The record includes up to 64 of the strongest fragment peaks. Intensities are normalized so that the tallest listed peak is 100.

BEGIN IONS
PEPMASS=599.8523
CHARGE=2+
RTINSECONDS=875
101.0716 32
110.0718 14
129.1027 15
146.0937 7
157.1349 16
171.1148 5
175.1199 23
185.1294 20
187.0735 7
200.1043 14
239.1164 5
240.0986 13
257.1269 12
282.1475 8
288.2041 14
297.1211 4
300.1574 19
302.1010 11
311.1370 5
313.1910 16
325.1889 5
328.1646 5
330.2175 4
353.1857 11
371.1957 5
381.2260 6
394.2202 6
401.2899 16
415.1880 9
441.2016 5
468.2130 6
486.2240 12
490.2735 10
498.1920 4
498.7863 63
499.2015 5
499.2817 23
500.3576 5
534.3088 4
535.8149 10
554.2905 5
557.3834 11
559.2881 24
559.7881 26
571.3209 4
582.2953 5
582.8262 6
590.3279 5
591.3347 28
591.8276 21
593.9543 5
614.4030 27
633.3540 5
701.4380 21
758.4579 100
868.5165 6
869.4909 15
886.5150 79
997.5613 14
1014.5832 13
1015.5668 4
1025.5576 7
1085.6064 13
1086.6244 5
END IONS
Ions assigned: imm Q = 101.0716; a2 = 157.1349; y1 = 175.1199; b2 = 185.1294; internal-AQ = 200.1043; internal-QQ = 257.1269; y2 = 288.2041; b3 = 313.1910; internal-AQQ = 328.1646; y3 = 401.2899; y10-H2O^2+ = 498.7863; y10-NH3^2+ = 499.2817; y4 = 500.3576; y11-H2O^2+ = 534.3088; y5 = 557.3834; precursor-NH3^2+ = 591.3347; y6 = 614.4030; y7 = 701.4380; y8 = 758.4579; y9-H2O = 868.5165; y9-NH3 = 869.4909; y9 = 886.5150; y10-NH3 = 997.5613; y10 = 1014.5832; y11 = 1085.6064
Shortlist:
1. IAQQGSGGVIIR - 99%
PTMs: none | Mass error: +5.9 ppm | Cleavages seen: 11 of 11 | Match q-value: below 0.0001 | Residues whose order the peaks leave open: none

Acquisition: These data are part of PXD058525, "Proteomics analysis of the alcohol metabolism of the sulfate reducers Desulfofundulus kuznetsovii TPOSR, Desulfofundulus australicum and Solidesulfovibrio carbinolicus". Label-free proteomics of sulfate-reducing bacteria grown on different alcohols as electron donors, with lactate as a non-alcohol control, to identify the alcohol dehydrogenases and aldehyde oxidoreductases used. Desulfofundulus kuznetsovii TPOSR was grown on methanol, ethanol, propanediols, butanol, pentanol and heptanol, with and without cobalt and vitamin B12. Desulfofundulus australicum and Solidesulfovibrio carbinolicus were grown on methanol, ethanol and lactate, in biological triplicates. Sample details: material: cells; genotype: wild type; treatment: electron donor: ethanol; dose: 20 mM; medium: sulfate basal medium with cobalt and vitamin B12; time: mid-exponential phase. The proteins underwent trypsin digestion. Mass spectrometer Orbitrap Exploris 480, fragmentation HCD.